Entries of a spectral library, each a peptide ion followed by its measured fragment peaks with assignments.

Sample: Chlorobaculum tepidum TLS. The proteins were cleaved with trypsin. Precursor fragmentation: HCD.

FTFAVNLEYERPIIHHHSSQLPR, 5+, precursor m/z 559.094
221.1283(100) (a2)
824.4370(85) (y7)
687.3785(80) (y6)
481.2520(53) (y8^2)
742.7220(41) (y18^3)
624.3334(36) (y15^3 isotope)
249.1234(36) (b2)
776.0787(35) (y19^3 isotope)
799.7595(33) (y20^3 isotope)
412.7226(31) (y7^2)
191.1178(31) (int. FA-CO)
667.0135(30) (y16^3)
219.1128(28) (int. FA)
623.9990(27) (y15^3)
705.0426(24) (y17^3 isotope)
231.1126(22) (b2-H2O)
600.3468(22) (y5)
737.3832(20)
961.4952(19) (y8)
775.7450(19) (y19^3)
244.0927(19)
1000.5177(19) (y16^2 isotope)
661.3441(18)
799.4236(18) (y20^3)
378.1813(17) (b3-H2O)
704.7081(17) (y17^3)
467.2296(17) (b4)
275.1253(16) (int. HH)
200.1392(15) (int. NL-CO)
1266.6675(15)
272.1716(15) (y2)
935.4955(14) (y15^2)
1265.6620(14)
770.4030(14)
255.1450(13) (y2-NH3)
403.7177(13) (y7-H2O^2)
186.0912(13)
1038.5356(12)
214.1188(12) (int. VN)
320.1605(12) (int. TFA)
737.0460(12)
909.4958(12)
793.7507(12)
1056.5546(10) (y17^2)
1000.0099(10) (y16^2)
1365.7408(8)
1151.6202(8)
513.3134(8) (y4)
258.0985(8)
770.0734(8)
247.1302(8) (int. HH-CO)
746.7143(7)
1046.5494(7)
1435.7740(7)
228.1341(7) (int. NL)
550.2832(7) (y9^2 isotope)
300.1550(7)
789.9391(7)
357.1774(7) (int. NLE)
472.2471(7) (y8-H2O^2)
1364.7203(6)
285.1564(6) (int. AVN)
927.4846(6)
712.3969(6)
385.2556(6) (y3)
1098.5547(6) (y9)
396.1913(6) (b3)
806.4317(6) (y7-H2O)
711.3904(6) (y12^2)
225.0984(6) (int. HS)
183.1126(6)
548.2870(6) (b5-H2O)
661.0127(6)
824.5195(6)
446.2003(5)
1113.5779(5) (y18^2)
549.7781(5) (y9^2)
1128.6102(5)
201.1237(5)
312.1559(5)
1403.7314(5)
1010.5424(5)
731.0436(5)
736.7129(5)
449.2169(5) (b4-H2O)
274.1034(5)
1100.6152(5)
183.1492(5)
854.4590(5)
1002.3836(4)
1014.5627(4)
569.9803(4)
779.7319(4)
808.4108(4)
807.4240(4)
273.1592(4)
681.3376(4)
618.6573(4)
874.4770(4)
669.3684(4) (y6-H2O)
Confidence in the match: very high

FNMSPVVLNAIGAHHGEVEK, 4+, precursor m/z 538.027
522.3037(100)
963.4637(96) (y9)
474.2710(57)
262.1186(53) (b2)
698.3471(53) (y6)
482.2361(51) (y9^2)
631.3180(50) (y12^2)
676.3120(43) (b6)
228.1341(43)
574.2972(41) (y11^2)
299.1713(41) (int. LNA)
197.1284(40)
687.8598(40) (y13^2)
835.4039(35) (y7)
743.4603(33)
186.0870(32)
183.1490(31)
480.1909(30) (b4)
561.2886(29) (y5)
185.1646(28)
1076.5492(26) (y10)
258.1449(24) (y2-H2O)
294.1480(24)
301.0581(24)
242.1499(23) (int. AIG)
472.3236(22)
775.3792(22) (b7)
708.4021(22)
276.1553(21) (y2)
737.3921(20) (y14^2)
823.4418(20)
211.1437(20)
621.3729(19)
986.5107(18)
822.4452(18)
577.2446(17) (b5)
213.1596(17)
312.1554(16)
418.2069(16) (y7^2)
659.2888(16) (b6-NH3)
425.2402(16)
299.0613(16)
462.1811(16) (b4-H2O)
240.1339(15)
416.2135(15)
742.4569(15)
295.1843(14)
233.1647(14)
435.1691(14)
229.1184(14)
985.5059(13)
534.2380(13)
266.1244(13) (int. GAH)
296.1975(12) (int. PVV)
1115.5234(12)
270.1449(12)
557.6395(12)
417.0345(12)
367.2338(11)
531.7859(11)
284.1605(11) (int. SPV)
393.1587(11) (b3)
245.0919(11) (b2-NH3)
968.4886(11)
589.2448(11)
294.1810(11)
183.1126(10)
375.2333(10)
217.0973(10)
392.1634(10)
327.2035(10) (int. VLN)
1002.4739(10)
906.4385(10) (y8)
687.4411(10)
505.1064(10)
679.3481(10) (y13-NH3^2)
310.1763(10)
246.0910(10)
282.1454(10)
758.3597(10) (b7-NH3)
1147.5809(10) (y11)
653.3374(10)
398.2403(9) (int. VLNA)
622.8069(9) (y12-NH3^2)
842.5322(9)
973.4598(9)
219.0797(9)
339.1660(9)
671.3612(9)
680.3358(9) (y6-H2O)
262.1510(9)
930.4442(9)
227.1758(9)
636.8010(9)
557.2712(9)
275.1257(9)
254.1501(9)
1002.7134(9)
199.1806(8)
685.4324(8)
Confidence in the match: very high